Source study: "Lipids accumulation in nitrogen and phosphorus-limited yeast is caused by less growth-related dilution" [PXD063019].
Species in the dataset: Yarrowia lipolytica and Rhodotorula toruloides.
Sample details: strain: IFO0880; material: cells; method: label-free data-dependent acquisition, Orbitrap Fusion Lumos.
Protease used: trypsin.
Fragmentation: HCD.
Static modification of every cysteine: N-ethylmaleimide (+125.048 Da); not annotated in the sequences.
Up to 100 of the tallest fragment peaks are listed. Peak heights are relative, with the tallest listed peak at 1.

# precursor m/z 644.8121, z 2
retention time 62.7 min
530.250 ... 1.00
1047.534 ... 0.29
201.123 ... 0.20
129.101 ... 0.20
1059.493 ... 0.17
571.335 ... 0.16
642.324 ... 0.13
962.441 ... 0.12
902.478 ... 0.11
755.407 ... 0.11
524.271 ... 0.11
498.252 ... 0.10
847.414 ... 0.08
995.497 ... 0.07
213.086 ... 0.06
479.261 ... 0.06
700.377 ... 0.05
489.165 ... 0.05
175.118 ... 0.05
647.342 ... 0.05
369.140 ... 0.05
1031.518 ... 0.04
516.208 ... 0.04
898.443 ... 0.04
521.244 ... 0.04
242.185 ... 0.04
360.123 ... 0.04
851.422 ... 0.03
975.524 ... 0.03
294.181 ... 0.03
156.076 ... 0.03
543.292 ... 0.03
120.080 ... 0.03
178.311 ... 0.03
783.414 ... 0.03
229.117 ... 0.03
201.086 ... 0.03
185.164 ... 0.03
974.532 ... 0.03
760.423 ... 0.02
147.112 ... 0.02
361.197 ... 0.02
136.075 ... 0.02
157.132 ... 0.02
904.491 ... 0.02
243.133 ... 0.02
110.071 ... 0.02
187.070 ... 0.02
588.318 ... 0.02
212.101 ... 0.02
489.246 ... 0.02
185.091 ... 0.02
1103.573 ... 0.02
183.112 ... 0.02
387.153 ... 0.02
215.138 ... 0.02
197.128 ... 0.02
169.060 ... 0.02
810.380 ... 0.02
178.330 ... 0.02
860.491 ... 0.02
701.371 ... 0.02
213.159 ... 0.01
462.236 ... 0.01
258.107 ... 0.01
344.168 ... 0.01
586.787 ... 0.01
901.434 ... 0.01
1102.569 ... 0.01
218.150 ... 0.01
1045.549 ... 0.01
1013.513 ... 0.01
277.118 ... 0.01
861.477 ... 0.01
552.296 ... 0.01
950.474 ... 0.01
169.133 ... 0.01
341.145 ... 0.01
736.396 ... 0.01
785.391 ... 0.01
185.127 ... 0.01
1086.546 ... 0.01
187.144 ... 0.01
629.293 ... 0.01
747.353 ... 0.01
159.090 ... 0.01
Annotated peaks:
m/z 129.101: y_1-H2O+
m/z 642.324: y_5+
m/z 902.478: y_7+
m/z 755.407: y_6+
m/z 479.261: y_4+
m/z 369.140: b_4-H2O+
m/z 1031.518: y_8+
m/z 516.208: b_5-H2O+
m/z 294.181: y_2+
m/z 120.080: Imm-F
m/z 147.112: y_1+
m/z 136.075: Imm-Y
m/z 187.070: b_2+
m/z 1103.573: y_9+ M+1
m/z 387.153: b_4+
m/z 169.060: b_2-H2O+
m/z 810.380: b_7+
m/z 462.236: y_4-NH3+
m/z 258.107: b_3+
m/z 1102.569: y_9+
m/z 1013.513: y_8-H2O+
m/z 629.293: b_6-H2O+
What it could be:
* EGAEFLYGQFK, 0.99
Modified residues: none | Molecular formula: C61H85N13O18 | Calculated monoisotopic mass: 1287.6136 Da | Precursor mass error: -3.0 ppm | Cleavages seen: 8 of 10